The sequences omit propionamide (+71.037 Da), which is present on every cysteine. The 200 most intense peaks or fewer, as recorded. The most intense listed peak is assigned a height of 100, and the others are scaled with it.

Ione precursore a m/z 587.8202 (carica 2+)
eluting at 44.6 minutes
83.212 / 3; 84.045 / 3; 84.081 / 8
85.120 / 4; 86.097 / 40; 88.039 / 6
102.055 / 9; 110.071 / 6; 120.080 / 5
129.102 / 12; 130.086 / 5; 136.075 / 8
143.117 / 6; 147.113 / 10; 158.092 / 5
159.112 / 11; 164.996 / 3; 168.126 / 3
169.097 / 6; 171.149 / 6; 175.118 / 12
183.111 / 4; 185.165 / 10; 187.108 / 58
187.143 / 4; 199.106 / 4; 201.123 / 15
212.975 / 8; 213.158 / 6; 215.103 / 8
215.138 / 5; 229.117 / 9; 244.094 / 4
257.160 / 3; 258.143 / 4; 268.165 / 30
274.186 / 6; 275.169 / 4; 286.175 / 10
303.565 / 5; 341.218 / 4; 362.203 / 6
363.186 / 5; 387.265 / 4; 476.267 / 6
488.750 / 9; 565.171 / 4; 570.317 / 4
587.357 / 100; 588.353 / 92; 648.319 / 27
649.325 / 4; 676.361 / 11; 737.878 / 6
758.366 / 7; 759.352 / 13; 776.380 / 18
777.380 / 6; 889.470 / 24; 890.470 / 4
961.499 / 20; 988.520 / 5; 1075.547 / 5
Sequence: VSVLQGDLSEK
Probability: 0.99
Modifications: none
Formula: C50H87N13O19
Calculated monoisotopic mass: 1173.6241 Da
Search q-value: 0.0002
Organism: Bos taurus
Residues whose order the peaks leave open: G6-D7, S9-E10
Peak identities:
147.113: y1+ +K
363.186: y3+ +SE
476.267: y4+ +L
648.319: y6+ +GD
776.380: y7+ +Q
889.470: y8+ +L
988.520: y9+ +V
1075.547: y10+ +S
187.108: b2+ +VS
286.175: b3+ +V
129.102: y1-H2O+
130.086: y1-NH3+
258.143: y2-H2O+
758.366: y7-H2O+
759.352: y7-NH3+
169.097: b2-H2O+
268.165: b3-H2O+
159.112: a2+
183.111: internal-LS-H2O
185.165: internal-VL-CO
201.123: internal-LS
213.158: internal-VL
229.117: internal-DL
341.218: internal-VLQ
84.045: imm(E-H2O)
84.081: imm(K-NH3)
86.097: imm(L/I)
88.039: imm(D)
102.055: imm(E)
649.325: y6+ M+1
777.380: y7+ M+1
890.470: y8+ M+1
Probably co-isolated: DVDGLNSISAGK (2+), giving b2+ 215.103, y3+ 275.169, y4+ 362.203, y7+ 676.361, y10+ 961.499

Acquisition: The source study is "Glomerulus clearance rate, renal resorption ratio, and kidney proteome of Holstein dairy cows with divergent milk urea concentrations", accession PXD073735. The analysed material came from Bos taurus. Sample conditions: strain: German Holstein; material: kidney cortex and medulla; medium: total mixed ration, 15% crude protein. Protease: trypsin. Instrument of acquisition: Q Exactive HF.